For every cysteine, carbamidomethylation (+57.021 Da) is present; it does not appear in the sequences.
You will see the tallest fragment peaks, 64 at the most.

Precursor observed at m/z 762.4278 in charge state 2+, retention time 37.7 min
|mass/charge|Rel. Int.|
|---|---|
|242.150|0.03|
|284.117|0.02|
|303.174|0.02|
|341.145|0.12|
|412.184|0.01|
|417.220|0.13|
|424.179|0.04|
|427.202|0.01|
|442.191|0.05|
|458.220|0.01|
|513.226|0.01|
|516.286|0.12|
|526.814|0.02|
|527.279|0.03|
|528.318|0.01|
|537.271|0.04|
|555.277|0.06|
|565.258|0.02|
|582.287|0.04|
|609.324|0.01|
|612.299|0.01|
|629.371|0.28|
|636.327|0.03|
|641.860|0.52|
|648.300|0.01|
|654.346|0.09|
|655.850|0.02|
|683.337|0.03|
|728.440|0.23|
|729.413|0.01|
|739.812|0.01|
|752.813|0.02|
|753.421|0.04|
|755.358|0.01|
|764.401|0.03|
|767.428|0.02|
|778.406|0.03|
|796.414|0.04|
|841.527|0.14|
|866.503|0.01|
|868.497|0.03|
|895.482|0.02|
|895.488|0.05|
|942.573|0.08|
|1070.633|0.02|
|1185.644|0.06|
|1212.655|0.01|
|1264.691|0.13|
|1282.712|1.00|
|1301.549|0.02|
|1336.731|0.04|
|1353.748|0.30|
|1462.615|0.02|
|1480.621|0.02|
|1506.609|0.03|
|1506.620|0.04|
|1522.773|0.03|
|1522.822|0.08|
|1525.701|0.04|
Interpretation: GLAPDQTLVLVNGAR [0.99]
Theoretical neutral mass: 1522.8467 Da
Mass error: -3.7 ppm
Share of listed intensity explained: 84%
Cleavages seen: 11 of 14
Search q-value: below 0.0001
Taxon: Caulobacter vibrioides
Neutral mass: 1522.841 Da
Order taken from the database: G1-L2, G13-R15
Assigned peaks: 303.174 = y3 | 417.220 = y4 | 516.286 = y5 | 629.371 = y6 | 728.440 = y7 | 841.527 = y8 | 942.573 = y9 | 1070.633 = y10 | 1185.644 = y11 | 1282.712 = y12 | 641.860 = y12²⁺ | 1353.748 = y13 | 242.150 = b3 | 582.287 = b6 | 683.337 = b7 | 796.414 = b8 | 895.488 = b9 | 526.814 = y10-H2O²⁺ | 1264.691 = y12-H2O | 1336.731 = y13-NH3 | 565.258 = b6-NH3 | 778.406 = b8-H2O | 753.421 = precursor-H2O²⁺ | 341.145 = internal PDQ | 412.184 = internal APDQ | 442.191 = internal PDQT | 555.277 = internal PDQTL | 654.346 = internal PDQTLV

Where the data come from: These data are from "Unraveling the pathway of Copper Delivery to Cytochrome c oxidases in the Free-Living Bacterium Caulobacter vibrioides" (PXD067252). The specimen is from Caulobacter vibrioides NA1000. Conditions of this sample: strain: NA1000; material: whole cells. Proteolysis was carried out with trypsin. The instrument in this experiment was timsTOF Pro.